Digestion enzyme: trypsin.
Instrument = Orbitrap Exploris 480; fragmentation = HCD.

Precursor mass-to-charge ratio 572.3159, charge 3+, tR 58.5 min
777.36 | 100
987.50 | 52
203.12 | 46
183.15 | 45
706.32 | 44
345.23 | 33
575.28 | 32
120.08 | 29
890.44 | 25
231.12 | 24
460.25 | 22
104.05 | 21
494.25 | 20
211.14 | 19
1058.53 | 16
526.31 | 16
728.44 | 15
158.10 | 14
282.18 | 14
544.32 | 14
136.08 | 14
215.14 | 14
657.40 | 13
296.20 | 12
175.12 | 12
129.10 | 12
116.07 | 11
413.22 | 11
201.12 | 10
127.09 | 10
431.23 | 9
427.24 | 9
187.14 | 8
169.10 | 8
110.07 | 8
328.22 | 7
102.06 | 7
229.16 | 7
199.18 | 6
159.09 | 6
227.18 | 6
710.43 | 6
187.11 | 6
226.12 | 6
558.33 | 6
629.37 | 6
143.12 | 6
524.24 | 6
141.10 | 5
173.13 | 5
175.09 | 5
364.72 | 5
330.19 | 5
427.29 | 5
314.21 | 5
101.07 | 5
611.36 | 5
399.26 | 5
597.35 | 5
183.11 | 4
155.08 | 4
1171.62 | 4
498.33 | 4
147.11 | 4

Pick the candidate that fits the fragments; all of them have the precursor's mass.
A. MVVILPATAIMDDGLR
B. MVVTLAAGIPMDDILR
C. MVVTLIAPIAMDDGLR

C, namely MVVTLIAPIAMDDGLR. Matches (b and y ions) = 8 for A, 6 for B and 17 for C.

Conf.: confident, 99%
Peak labels:
imm. M 104.05
int. AP-CO 141.10
int. AP 169.10
int. VT-CO 173.13
y1 175.12
int. VT-H2O 183.11
int. PI-CO 183.15
int. TL-CO 187.14
int. LI-CO 199.18
int. VT 201.12
a2 203.12
int. PI 211.14
int. TL 215.14
int. LI 227.18
b2 231.12
int. IAP 282.18
int. VTL-H2O 296.20
int. VTL 314.21
int. TLI 328.22
b3 330.19
y3 345.23
int. TLIA 399.26
b4-H2O 413.22
int. VTLI 427.29
b4 431.23
y4 460.25
y9²⁺ 494.25
b5-H2O 526.31
b5 544.32
y5 575.28
b6 657.40
y6 706.32
b7-H2O 710.43
b7 728.44
y7 777.36
y8 890.44
y9 987.50
y10 1058.53
y11 1171.62